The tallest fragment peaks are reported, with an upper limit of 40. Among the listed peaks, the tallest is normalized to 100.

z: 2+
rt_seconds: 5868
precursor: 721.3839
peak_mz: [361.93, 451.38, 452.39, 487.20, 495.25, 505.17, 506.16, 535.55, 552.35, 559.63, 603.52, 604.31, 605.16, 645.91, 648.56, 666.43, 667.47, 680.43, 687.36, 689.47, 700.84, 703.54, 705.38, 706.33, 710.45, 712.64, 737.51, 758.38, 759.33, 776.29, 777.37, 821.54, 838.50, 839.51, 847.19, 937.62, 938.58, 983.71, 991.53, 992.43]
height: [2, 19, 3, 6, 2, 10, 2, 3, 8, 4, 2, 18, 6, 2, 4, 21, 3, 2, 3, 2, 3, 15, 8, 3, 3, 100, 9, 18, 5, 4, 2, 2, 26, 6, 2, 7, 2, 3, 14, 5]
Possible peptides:
  [+42.0106]-M[+15.9949]DSLVTANTK[+304.2071] (confident)
Molecular formula: C54[13C]7H105N13[15N]2O22S
Monoisotopic mass: 1440.7455 Da
Error: +5.4 ppm
Explained intensity: 86%
Cleavages seen: 6 of 9
Protein's organism: Homo sapiens
Neutral mass: 1440.753 Da
Interpreted peaks: y1 (451.38), y1 isotope (452.39), b4-H2O (487.20), b4 (505.17), b4 isotope (506.16), y2 (552.35), b5 (604.31), b5 isotope (605.16), y3 (666.43), y3 isotope (667.47), b6-H2O (687.36), b6 (705.38), b6 isotope (706.33), precursor-H2O 2+ (712.64), y4 (737.51), b7-H2O (758.38), b7-H2O isotope (759.33), b7 (776.29), b7 isotope (777.37), y5-NH3 (821.54), y5 (838.50), y5 isotope (839.51), y6 (937.62), y6 isotope (938.58), b9 (991.53), b9 isotope (992.43)

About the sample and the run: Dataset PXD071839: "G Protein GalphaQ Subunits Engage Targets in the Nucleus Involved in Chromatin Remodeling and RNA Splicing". Species sampled: Homo sapiens. Recorded for this sample: strain: HEK293A; material: cells; extract: streptavidin pulldown of biotinylated proteins; multiplexed conditions: Galphaq(Q209L)-TurboID, Galphaq(wild type)-TurboID, TurboID-CaaX control. Protease for the digest: trypsin. Instrument: Orbitrap Fusion (fragmentation by CID). Fragment m/z values are accurate only to about 0.5.